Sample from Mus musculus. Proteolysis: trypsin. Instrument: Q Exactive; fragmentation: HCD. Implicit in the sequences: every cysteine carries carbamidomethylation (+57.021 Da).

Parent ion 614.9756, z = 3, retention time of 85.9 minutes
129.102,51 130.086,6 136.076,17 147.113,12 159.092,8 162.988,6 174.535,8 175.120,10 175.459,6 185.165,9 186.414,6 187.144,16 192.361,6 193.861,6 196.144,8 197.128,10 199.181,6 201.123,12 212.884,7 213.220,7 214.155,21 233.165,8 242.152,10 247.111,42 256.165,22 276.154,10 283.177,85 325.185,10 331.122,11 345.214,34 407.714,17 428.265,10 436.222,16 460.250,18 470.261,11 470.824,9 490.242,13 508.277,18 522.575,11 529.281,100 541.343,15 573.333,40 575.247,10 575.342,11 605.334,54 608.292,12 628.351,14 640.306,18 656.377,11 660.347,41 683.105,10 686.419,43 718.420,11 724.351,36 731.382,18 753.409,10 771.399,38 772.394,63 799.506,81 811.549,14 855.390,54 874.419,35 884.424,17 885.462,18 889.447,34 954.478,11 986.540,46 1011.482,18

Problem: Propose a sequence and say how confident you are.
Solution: RAFDLGATGVMTDYPTK
Reliability: near certain, 99%
Lower-ranked matches: -

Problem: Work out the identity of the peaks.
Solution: 129.102 = y1-H2O | 130.086 = y1-NH3 | 136.076 = Y immonium | 147.113 = y1 | 242.152 = internal-LGA | 345.214 = y3 | 407.714 = b8-H2O 2+ | 436.222 = b9-H2O 2+ | 490.242 = b4 | 508.277 = y4 | 660.347 = b6 | 724.351 = y6 | 731.382 = b7 | 855.390 = y7 | 889.447 = b9 | 1011.482 = y9

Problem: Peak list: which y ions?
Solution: y1, y3, y4, y6, y7 and y9.

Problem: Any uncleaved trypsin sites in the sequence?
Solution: The number of missed sites is 1: after R1.

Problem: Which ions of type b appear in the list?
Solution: b4, b6, b7 and b9.

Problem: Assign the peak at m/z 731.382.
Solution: At m/z 731.382: b7, corresponding to the first 7 residues (RAFDLGA), charge 1+.